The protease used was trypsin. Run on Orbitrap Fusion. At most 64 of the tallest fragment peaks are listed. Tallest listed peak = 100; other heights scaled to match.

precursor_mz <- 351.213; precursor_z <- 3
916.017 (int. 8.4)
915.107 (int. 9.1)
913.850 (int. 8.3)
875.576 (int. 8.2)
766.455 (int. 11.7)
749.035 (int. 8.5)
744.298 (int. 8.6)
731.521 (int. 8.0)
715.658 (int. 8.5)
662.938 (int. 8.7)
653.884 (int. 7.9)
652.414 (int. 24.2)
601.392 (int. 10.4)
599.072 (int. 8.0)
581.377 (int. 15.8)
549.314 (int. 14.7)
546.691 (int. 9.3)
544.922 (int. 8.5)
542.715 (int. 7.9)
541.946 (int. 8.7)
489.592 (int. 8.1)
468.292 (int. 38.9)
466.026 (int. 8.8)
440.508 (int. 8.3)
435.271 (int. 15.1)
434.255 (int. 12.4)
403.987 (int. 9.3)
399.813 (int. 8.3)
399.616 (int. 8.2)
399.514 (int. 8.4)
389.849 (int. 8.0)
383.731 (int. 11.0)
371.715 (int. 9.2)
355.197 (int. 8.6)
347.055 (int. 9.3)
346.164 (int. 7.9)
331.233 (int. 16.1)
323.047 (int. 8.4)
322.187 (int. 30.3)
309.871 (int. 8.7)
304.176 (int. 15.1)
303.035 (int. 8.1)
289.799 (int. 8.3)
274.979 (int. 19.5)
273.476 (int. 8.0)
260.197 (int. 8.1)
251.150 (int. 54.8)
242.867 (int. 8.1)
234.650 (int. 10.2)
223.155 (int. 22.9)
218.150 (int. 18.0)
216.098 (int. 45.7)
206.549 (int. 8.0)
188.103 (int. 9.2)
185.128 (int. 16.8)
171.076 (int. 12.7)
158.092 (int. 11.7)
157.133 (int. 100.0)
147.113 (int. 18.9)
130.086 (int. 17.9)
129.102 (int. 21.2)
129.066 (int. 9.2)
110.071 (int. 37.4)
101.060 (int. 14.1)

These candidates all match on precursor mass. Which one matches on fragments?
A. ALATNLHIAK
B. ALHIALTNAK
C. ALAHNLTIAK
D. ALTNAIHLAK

Answer: D

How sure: near certain
What each peak is: a_2 at 157.133 | y_4 at 468.292 | Imm-H at 110.071 | AIH internal at 322.187 | y_6 at 652.414 | y_1-H2O at 129.102 | y_1 at 147.113 | y_2 at 218.150 | y_1-NH3 at 130.086 | b_2 at 185.128 | y_3 at 331.233 | y_5 at 581.377 | AIHL internal at 435.271 | y_8++ at 434.255 | y_7 at 766.455 | y_7++ at 383.731 | y_4++ at 234.650